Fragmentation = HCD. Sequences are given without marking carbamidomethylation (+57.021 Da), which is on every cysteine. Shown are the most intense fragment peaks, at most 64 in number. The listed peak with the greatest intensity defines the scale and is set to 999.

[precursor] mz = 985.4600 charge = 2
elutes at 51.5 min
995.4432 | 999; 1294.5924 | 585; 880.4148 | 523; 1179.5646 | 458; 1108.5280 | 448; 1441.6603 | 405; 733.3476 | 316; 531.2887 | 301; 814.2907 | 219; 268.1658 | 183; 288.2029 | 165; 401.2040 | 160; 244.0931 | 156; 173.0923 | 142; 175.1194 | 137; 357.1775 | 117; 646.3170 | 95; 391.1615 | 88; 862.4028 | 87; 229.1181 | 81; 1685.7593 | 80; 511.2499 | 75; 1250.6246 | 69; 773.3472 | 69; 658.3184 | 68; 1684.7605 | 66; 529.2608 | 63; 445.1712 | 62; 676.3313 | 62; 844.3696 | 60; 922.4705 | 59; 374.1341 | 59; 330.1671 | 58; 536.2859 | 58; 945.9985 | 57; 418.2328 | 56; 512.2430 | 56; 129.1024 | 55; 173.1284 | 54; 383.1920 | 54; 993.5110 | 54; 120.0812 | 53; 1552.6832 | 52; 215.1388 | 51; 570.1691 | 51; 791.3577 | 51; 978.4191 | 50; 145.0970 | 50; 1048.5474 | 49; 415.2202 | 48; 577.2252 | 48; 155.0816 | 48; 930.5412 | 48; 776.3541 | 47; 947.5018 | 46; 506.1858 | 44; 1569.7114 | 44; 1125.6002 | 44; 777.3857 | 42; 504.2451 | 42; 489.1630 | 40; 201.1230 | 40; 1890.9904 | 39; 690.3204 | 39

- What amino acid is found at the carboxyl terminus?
  Arginine (R).

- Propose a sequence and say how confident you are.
  ATLDQFDAIDFSDNEIR (0.99)

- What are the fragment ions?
  imm. F 120.0812 | a(2) 145.0970 | b(2)-H2O 155.0816 | b(2) 173.0923 | y(1) 175.1194 | int LD-CO 201.1230 | int TL 215.1388 | int LD 229.1181 | int DQ 244.0931 | b(3)-H2O 268.1658 | y(2) 288.2029 | int TLD 330.1671 | int LDQ 357.1775 | b(4)-H2O 383.1920 | int DQF 391.1615 | b(4) 401.2040 | int LDQF 504.2451 | int DQFD 506.1858 | b(5)-H2O 511.2499 | b(5) 529.2608 | y(4) 531.2887 | y(5) 646.3170 | b(6)-H2O 658.3184 | b(6) 676.3313 | y(6) 733.3476 | b(7)-H2O 773.3472 | y(13)-H2O²⁺ 776.3541 | b(7) 791.3577 | b(8) 862.4028 | y(7) 880.4148 | y(8)-NH3 978.4191 | y(8) 995.4432 | y(9) 1108.5280 | y(10) 1179.5646 | y(11) 1294.5924 | y(12) 1441.6603 | y(13)-NH3 1552.6832 | y(13) 1569.7114 | y(14) 1684.7605 | y(14) isotope 1685.7593

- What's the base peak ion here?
  That peak, m/z 995.4432, is y(8): the last 8 residues (DFSDNEIR), charge 1+.

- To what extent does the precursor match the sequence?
  Referenced to the computed m/z of 985.4605, the error is -0.5 ppm.

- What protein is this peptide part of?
  U2 small nuclear ribonucleoprotein A' (SNRPA1, P09661), residues 39 to 55.